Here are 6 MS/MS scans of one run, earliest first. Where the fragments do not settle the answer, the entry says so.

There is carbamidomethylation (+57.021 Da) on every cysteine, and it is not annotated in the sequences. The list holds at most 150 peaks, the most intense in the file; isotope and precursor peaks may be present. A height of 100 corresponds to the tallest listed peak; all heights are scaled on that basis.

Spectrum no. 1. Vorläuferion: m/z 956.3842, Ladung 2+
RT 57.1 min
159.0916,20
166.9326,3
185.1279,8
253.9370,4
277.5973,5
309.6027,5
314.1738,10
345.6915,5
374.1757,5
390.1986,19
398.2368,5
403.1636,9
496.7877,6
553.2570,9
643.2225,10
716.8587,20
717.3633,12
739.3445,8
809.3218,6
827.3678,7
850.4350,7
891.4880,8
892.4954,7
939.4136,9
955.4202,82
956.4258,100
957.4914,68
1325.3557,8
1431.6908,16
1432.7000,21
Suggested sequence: not identified

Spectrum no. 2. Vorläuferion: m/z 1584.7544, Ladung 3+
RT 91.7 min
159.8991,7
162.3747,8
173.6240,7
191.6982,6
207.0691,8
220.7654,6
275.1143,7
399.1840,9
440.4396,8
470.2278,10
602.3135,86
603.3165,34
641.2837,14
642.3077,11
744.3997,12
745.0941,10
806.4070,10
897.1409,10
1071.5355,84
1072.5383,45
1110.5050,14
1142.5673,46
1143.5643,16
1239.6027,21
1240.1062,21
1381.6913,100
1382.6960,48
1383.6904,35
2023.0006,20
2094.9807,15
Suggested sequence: no peptide assigned

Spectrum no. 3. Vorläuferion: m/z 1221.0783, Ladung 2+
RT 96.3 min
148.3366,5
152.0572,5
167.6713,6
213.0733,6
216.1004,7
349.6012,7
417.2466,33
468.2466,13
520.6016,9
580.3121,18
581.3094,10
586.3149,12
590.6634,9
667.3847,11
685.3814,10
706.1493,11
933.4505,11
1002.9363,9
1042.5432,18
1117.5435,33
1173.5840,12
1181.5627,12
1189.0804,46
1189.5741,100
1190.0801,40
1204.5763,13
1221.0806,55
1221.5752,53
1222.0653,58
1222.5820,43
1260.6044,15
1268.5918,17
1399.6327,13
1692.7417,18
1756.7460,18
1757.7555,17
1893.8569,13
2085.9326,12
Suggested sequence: GLTNVTVGYHMSPEM[+15.9949]EVYGNVK
ID confidence: highly likely, 90%
Lower-ranked matches: -
Formula: C106H165N27O35S2
Calculated mass: 2440.1403 Da
Taxon: Bdellovibrio bacteriovorus
Fragment matches: 417.2466 y4, 468.2466 b5-NH3, 580.3121 y5, 586.3149 b6, 667.3847 b7-H2O, 685.3814 b7, 1042.5432 b10, 1173.5840 b11, 1181.5627 y10, 1189.0804 parent-CH4SO²⁺, 1189.5741 parent-CH4SO²⁺ isotope, 1190.0801 parent-CH4SO²⁺ 2nd isotope, 1221.0806 parent²⁺, 1221.5752 parent²⁺ isotope, 1260.6044 b12, 1268.5918 y11, 1399.6327 y12, 1756.7460 y15, 1757.7555 y15 isotope

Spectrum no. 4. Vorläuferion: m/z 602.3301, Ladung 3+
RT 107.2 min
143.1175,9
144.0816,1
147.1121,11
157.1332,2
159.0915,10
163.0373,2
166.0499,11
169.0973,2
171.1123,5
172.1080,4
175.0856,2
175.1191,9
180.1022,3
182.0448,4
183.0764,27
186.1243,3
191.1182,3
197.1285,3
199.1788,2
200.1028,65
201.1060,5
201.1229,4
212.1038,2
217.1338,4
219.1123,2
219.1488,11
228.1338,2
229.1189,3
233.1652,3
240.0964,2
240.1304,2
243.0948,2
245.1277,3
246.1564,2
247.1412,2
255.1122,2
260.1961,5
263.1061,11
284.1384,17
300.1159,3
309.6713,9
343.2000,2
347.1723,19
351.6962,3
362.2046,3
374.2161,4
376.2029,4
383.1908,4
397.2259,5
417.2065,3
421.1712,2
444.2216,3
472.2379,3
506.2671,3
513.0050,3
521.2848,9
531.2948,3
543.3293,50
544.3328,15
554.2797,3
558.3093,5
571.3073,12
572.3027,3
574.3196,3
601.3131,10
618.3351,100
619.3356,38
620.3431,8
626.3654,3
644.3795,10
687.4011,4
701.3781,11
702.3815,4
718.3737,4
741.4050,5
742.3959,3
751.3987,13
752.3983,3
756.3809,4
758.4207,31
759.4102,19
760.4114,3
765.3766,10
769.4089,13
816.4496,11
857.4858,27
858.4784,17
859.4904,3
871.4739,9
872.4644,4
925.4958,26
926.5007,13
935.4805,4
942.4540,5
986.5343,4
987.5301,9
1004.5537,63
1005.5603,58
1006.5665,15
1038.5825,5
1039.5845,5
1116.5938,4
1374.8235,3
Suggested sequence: unknown

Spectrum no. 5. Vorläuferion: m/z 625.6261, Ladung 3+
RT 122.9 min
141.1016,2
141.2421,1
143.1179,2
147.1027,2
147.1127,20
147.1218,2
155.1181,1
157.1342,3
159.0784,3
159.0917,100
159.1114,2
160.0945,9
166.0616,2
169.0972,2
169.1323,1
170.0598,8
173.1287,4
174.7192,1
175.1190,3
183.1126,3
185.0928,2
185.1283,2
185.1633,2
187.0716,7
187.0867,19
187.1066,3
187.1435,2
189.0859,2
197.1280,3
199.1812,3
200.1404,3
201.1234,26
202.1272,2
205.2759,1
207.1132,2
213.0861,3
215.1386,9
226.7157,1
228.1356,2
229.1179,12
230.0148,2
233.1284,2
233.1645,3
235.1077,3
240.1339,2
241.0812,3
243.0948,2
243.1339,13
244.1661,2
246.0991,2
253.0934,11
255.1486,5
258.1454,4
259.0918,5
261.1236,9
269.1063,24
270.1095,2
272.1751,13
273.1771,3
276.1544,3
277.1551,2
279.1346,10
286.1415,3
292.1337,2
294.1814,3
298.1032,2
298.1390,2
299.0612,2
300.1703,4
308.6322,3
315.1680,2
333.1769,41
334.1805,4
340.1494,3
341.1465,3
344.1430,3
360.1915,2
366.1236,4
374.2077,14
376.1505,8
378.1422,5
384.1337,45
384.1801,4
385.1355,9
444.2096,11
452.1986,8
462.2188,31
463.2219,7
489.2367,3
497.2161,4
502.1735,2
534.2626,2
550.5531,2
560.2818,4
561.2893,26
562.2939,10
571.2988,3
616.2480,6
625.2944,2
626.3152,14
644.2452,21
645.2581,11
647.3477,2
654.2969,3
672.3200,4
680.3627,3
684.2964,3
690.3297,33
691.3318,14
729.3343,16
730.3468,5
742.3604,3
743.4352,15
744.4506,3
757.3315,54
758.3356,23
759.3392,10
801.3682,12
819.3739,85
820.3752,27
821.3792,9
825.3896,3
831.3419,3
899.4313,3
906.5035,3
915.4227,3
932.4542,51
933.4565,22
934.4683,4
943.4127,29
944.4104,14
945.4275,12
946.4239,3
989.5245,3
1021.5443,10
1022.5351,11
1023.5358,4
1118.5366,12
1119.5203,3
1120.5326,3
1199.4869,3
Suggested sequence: unknown

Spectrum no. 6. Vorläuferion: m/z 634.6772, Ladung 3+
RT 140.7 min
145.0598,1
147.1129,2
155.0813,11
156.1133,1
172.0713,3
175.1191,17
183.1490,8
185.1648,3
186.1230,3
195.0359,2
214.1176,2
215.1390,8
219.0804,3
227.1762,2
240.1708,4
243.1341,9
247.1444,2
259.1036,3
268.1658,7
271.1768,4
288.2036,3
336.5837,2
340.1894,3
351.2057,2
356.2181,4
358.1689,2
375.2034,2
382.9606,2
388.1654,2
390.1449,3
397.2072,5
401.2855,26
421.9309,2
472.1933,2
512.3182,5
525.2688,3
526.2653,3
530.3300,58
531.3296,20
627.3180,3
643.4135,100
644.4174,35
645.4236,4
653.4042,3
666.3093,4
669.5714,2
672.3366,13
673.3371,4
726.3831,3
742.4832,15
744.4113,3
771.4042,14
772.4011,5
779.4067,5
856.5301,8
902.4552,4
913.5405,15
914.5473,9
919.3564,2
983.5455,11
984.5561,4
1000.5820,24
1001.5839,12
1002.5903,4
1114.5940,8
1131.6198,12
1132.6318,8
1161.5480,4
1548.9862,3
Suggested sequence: GPIEQFVMSGNVLELLR
ID confidence: almost certain, 99%
Lower-ranked matches: -
Formula: C85H140N22O25S
Calculated mass: 1901.0081 Da
Fragment matches: 145.0598 int. SG, 155.0813 b2, 172.0713 int. GN, 175.1191 y1, 186.1230 int. NV-CO, 214.1176 int. NV, 215.1390 int. IE-CO, 219.0804 int. MS, 227.1762 int. LL, 240.1708 a3, 243.1341 int. IE, 247.1444 int. FV, 259.1036 int. SGN, 268.1658 b3, 271.1768 y2-NH3, 288.2036 y2, 340.1894 int. PIE, 356.2181 int. LEL, 375.2034 int. QFV, 390.1449 int. MSGN, 397.2072 b4, 401.2855 y3, 512.3182 y4-H2O, 525.2688 b5, 530.3300 y4, 531.3296 y4 isotope, 643.4135 y5, 644.4174 y5 isotope, 645.4236 y5 2nd isotope, 672.3366 b6, 673.3371 b6 isotope, 742.4832 y6, 744.4113 y13-H2O²⁺, 771.4042 b7, 772.4011 b7 isotope, 856.5301 y7, 913.5405 y8, 914.5473 y8 isotope, 983.5455 y9-NH3, 984.5561 y9-NH3 isotope, 1000.5820 y9, 1001.5839 y9 isotope, 1002.5903 y9 2nd isotope, 1114.5940 y10-NH3, 1131.6198 y10, 1132.6318 y10 isotope

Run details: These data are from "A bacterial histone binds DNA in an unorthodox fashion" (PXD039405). Recorded for this sample: organism: Bdellovibrio bacteriovorus; material: cells; extract: whole cell extract; method: Q Exactive, HCD, 120 min gradient. The protein sample was treated with trypsin for digestion. The experiment used HCD for fragmentation.